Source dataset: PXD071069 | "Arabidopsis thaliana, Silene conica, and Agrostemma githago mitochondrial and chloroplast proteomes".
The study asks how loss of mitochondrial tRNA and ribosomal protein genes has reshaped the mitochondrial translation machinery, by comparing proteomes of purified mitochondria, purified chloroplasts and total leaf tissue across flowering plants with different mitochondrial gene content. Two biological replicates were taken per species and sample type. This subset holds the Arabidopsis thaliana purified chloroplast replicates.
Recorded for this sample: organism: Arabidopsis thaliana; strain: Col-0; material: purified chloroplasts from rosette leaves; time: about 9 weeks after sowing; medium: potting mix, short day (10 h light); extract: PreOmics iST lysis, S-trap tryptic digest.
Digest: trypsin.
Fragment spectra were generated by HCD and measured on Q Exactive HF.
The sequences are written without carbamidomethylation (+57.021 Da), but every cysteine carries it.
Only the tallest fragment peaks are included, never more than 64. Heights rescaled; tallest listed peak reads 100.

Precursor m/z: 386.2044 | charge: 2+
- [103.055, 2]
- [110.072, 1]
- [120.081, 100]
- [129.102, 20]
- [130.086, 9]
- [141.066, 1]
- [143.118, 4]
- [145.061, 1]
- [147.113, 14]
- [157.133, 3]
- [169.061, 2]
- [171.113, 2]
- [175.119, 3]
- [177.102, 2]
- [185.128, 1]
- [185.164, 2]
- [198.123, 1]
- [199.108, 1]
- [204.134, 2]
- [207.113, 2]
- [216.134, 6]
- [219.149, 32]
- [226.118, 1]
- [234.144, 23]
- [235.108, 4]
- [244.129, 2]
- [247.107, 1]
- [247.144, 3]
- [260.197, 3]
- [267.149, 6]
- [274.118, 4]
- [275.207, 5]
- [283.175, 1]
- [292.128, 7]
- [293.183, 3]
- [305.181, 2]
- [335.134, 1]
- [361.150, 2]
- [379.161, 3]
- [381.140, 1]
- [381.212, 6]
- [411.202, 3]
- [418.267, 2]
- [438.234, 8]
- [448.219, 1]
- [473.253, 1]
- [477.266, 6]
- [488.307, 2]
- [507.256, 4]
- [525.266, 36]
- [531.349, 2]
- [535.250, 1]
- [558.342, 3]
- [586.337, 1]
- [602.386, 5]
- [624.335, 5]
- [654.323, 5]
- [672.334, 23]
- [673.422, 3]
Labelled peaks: {"147.113": "y1", "234.144": "y2", "381.212": "y3", "438.234": "y4", "525.266": "y5", "672.334": "y6", "247.144": "b2", "129.102": "y1-H2O", "130.086": "y1-NH3", "216.134": "y2-H2O", "507.256": "y5-H2O", "654.323": "y6-H2O", "219.149": "a2", "145.061": "internal SG", "207.113": "internal FS-CO", "235.108": "internal FS", "274.118": "internal FSG-H2O", "292.128": "internal FSG", "379.161": "internal SGFS", "120.081": "immonium F"}
Possible identities: {"VFSGFSK": "99%"}
PTMs: none; Elemental formula: C37H54N8O10; Precursor error: -2.6 ppm; Backbone bonds with an ion: 6 of 6; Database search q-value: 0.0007